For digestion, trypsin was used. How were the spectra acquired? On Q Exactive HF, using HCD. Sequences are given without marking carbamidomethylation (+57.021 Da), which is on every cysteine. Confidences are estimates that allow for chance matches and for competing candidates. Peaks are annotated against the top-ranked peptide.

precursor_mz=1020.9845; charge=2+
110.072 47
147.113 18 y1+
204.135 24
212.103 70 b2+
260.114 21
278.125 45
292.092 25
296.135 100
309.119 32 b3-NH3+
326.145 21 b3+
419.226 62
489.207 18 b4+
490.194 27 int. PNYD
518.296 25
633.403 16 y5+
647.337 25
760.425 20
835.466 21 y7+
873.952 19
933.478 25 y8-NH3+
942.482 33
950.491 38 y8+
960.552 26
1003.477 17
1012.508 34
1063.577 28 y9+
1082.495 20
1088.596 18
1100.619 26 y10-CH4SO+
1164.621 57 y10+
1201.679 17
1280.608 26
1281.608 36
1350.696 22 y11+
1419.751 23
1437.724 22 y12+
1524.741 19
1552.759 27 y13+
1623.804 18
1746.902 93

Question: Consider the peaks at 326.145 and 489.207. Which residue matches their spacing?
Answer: That is a gap of 163.062, so it matches tyrosine (Y) (residue mass 163.063).

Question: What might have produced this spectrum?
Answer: NPNYDSWTIDSDIM[Oxidation]LIK
ID confidence: high, 99%
Alternatives: none found

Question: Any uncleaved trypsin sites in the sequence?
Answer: None were missed.

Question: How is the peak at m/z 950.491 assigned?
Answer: m/z: 950.491 | Ion: y8+ | Description: the last 8 residues (DSDIMLIK), charge 1+

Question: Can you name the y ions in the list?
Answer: y1, y5, y7, y8, y9, y10, y11, y12 and y13.

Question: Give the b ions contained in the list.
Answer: b2, b3 and b4.